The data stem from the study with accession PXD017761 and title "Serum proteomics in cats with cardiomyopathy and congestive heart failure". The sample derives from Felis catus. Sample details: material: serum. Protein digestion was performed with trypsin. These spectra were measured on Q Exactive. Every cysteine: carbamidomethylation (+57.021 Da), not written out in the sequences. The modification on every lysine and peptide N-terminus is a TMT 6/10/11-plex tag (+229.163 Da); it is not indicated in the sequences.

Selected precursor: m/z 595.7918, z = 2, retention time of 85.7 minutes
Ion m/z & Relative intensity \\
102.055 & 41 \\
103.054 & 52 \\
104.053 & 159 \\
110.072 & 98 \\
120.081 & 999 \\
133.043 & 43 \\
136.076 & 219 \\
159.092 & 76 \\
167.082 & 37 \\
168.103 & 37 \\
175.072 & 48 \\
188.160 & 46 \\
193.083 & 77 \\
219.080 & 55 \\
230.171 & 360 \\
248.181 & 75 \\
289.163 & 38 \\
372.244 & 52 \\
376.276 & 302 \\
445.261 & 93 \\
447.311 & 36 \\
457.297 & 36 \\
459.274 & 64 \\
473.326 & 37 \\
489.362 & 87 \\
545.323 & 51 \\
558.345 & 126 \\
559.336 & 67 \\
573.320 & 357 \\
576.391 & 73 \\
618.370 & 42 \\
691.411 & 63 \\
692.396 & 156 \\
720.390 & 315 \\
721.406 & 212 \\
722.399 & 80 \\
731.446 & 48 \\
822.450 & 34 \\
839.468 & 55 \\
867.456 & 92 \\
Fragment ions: 104.053 [immonium M], 120.081 [immonium F], 175.072 [y2-H2O], 193.083 [y2], 219.080 [int. MS], 230.171 [tag ion], 372.244 [b2], 459.274 [b3], 545.323 [a4], 573.320 [b4], 692.396 [a5], 720.390 [b5], 867.456 [b6]
Matches: {"AASNFFMSS": "99%"}
Modified residues: only the fixed ones
Intensity explained: 56%
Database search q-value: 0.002
Organism: Felis catus
Measured neutral mass: 1189.569 Da
Specificity: one end was not made by the enzyme
Order taken from the database: A1-A2